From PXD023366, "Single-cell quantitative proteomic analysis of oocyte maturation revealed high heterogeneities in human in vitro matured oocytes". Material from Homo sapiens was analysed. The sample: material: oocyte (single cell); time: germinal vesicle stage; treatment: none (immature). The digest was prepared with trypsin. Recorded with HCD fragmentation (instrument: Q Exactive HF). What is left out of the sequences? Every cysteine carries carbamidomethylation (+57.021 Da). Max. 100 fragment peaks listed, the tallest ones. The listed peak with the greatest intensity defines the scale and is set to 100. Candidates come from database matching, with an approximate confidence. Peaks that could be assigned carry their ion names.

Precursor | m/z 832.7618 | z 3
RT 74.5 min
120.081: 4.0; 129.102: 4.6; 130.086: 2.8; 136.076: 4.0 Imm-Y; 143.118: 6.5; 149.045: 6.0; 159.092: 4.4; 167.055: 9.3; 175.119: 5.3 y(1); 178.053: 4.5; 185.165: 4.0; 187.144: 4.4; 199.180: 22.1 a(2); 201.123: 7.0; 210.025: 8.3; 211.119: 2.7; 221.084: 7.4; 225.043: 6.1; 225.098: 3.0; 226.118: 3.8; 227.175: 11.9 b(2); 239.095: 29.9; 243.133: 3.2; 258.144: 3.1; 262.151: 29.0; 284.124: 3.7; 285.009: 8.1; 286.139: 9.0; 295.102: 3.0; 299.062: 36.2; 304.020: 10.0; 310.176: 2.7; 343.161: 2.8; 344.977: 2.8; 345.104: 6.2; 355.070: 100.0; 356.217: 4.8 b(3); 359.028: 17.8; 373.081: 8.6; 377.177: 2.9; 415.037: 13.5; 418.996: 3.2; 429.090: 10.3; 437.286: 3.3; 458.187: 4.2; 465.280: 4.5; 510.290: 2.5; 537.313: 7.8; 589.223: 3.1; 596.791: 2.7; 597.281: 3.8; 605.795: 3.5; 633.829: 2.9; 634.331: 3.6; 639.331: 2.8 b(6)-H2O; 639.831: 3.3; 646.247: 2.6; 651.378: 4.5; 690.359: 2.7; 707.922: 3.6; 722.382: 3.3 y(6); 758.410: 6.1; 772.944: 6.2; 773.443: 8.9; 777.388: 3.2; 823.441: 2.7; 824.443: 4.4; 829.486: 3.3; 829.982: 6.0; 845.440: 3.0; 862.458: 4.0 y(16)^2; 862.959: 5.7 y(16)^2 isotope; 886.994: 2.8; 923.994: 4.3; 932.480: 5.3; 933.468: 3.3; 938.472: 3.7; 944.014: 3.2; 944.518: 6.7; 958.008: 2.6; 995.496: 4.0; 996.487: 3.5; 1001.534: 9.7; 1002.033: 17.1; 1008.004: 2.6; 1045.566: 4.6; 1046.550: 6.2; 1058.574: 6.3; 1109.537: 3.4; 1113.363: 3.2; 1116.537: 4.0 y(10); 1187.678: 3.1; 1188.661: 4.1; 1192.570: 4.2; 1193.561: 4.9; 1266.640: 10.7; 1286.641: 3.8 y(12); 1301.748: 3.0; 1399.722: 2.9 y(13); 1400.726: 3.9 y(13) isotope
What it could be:
- LLEVSDDPQVLAVAAHDVGEYVR as its M+1 isotope - tentative, 40%
- LLEVSDDPQ[Deamidated]VLAVAAHDVGEYVR - doubtful, 15%
The extra dalton could be deamidation or an isotope peak.